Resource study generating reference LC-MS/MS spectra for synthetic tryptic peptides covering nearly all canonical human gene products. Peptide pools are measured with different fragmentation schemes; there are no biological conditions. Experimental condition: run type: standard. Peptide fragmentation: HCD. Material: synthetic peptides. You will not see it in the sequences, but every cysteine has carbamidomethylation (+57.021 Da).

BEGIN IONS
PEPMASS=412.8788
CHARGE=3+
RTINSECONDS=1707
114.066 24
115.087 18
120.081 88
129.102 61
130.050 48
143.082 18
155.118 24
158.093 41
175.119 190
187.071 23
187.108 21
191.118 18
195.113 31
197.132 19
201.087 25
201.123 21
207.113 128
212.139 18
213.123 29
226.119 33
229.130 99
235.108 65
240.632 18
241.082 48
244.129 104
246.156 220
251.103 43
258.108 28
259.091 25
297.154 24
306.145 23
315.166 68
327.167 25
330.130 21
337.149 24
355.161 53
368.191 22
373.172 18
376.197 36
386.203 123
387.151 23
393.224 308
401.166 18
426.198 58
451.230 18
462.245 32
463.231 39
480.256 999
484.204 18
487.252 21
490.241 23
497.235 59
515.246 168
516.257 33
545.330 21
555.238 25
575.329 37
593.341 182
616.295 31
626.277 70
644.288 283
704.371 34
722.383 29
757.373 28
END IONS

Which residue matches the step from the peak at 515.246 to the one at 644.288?
They sit 129.042 apart, and that matches glutamate (E) (residue mass 129.043).

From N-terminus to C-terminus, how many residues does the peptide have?
Its length is 11 residues.

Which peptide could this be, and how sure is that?
1. KDAAEELSFAR 99%

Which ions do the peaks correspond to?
{"int AA-CO": 115.087, "imm. F": 120.081, "int AA": 143.082, "y1-NH3+": 158.093, "y1+": 175.119, "int DA": 187.071, "int AE": 201.087, "int LS": 201.123, "int SF-CO": 207.113, "b2-H2O+": 226.119, "y2-NH3+": 229.130, "int SF": 235.108, "y4++": 240.632, "int EE-H2O": 241.082, "b2+": 244.129, "y2+": 246.156, "int DAA": 258.108, "int EE": 259.091, "b3-H2O+": 297.154, "int SFA": 306.145, "b3+": 315.166, "int AEE": 330.130, "b4-H2O+": 368.191, "y3-NH3+": 376.197, "b4+": 386.203, "int DAAE": 387.151, "y3+": 393.224, "int AAEE": 401.166, "y4-H2O+": 462.245, "y4-NH3+": 463.231, "y4+": 480.256, "a5+": 487.252, "b5-H2O+": 497.235, "b5+": 515.246, "y5-H2O+": 575.329, "y5+": 593.341, "a6+": 616.295, "b6-H2O+": 626.277, "b6+": 644.288, "y6-H2O+": 704.371, "y6+": 722.383, "b7+": 757.373}